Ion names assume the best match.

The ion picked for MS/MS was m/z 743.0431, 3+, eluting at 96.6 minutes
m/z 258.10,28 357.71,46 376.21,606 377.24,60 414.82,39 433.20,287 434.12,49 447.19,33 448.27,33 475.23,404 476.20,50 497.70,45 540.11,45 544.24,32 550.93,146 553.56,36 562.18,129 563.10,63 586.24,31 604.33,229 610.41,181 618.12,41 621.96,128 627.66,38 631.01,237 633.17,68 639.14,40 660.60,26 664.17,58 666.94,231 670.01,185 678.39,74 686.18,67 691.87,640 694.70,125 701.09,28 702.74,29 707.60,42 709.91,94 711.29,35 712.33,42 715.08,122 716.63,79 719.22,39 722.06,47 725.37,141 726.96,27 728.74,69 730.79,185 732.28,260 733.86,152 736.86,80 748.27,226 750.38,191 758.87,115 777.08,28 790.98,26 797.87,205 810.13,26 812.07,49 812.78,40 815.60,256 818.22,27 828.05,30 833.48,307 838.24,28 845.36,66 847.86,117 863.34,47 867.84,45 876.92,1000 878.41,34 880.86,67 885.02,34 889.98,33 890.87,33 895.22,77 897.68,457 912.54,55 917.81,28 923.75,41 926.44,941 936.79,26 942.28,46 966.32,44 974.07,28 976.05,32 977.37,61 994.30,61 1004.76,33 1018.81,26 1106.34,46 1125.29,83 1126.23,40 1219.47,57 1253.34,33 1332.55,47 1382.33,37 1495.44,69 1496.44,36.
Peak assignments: 376.21 y1 | 475.23 y2 | 604.33 y3 | 732.28 y4 | 863.34 b5 | 994.30 b6 | 1125.29 b7 | 1253.34 b8 | 691.87 b9++ | 748.27 b10++ | 876.92 b12++ | 926.44 b13++ | 977.37 b6-NH3 | 377.24 y1 iso1 | 476.20 y2 iso1 | 1126.23 b7 iso1
Candidate: [+229.1629]-QDFDQMMQEIQEVK[+229.1629] (99%)
Modifications: a TMT 6/10/11-plex tag on the N-terminus and a TMT 6/10/11-plex tag on K14
Precursor mass error: +0.4 ppm
Matched intensity: 41%
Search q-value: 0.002
From protein: Proton-coupled zinc antiporter SLC30A9, mitochondrial (Slc30a9, Q5IRJ6)
Organism: Mus musculus
Precursor neutral mass: 2226.107 Da
Order taken from the database: Q1-Q5

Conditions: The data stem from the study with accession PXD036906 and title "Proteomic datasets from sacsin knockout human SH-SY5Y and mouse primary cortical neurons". organism=Mus musculus. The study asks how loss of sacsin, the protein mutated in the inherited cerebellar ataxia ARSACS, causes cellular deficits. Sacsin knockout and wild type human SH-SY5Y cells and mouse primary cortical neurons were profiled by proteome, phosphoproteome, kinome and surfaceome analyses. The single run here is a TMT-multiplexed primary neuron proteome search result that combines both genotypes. The enzyme used for digestion was trypsin. Which fragmentation method? CID. Fragment m/z values are accurate only to about 0.5.